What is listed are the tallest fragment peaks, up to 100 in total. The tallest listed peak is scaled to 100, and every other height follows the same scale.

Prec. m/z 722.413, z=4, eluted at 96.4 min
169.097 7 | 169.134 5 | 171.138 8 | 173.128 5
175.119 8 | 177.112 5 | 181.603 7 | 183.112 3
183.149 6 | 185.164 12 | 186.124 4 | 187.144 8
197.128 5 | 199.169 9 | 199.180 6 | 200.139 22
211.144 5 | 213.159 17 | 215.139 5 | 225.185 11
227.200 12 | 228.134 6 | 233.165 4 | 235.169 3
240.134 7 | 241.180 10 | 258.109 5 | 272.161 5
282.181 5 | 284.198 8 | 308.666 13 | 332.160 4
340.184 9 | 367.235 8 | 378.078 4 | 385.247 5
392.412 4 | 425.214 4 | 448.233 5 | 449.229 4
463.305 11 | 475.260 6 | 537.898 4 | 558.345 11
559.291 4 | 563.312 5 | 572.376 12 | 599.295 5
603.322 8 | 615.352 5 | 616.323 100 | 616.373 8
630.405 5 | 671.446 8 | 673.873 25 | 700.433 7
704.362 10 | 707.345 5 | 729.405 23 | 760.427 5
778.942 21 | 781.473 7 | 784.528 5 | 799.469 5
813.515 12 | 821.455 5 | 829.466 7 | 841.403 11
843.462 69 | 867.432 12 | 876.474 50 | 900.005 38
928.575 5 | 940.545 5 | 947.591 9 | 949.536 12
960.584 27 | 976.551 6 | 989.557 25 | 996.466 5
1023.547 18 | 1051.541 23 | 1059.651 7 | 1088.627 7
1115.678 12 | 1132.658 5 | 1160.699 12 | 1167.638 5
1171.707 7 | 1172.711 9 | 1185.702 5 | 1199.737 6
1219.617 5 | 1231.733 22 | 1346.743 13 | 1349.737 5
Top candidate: (cam)-KAQLVVIAHDVDPLELVLFLPALC(cam)R [35%]; or K(cam)AQLVVIAHDVDPLELVLFLPALC(cam)R [25%]; or KAQLVVIAH(cam)DVDPLELVLFLPALC(cam)R [10%]
The doubt is over which residue is modified.
Measured neutral mass: 2885.623 Da
Annotated peaks, taking the likeliest candidate: 175.119 is y1; 448.233 is y3; 616.323 is y5; 308.666 is y5^2+; 729.405 is y6; 876.474 is y7; 989.557 is y8; 1088.627 is y9; 186.124 is b1; 1346.743 is b12; 673.873 is b12^2+; 778.942 is b14^2+; 843.462 is b15^2+; 900.005 is b16^2+; 949.536 is b17^2+; 599.295 is y5-NH3; 240.134 is b2-NH3; 169.097 is internal PA; 183.149 is internal PL-CO; 185.164 is internal LV-CO; 211.144 is internal PL; 213.159 is internal LV; 282.181 is internal LPA; 284.198 is internal VIA; 340.184 is internal PLE

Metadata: The sample was taken from Drosophila melanogaster. Sample conditions: material: ovary; genotype: transgenic Zucchini-TurboID; treatment: bait: Zucchini-TurboID; extract: streptavidin-enriched biotinylated peptides. Proteins were subjected to digestion with trypsin. MS2 spectra: HCD, acquired on Orbitrap Eclipse.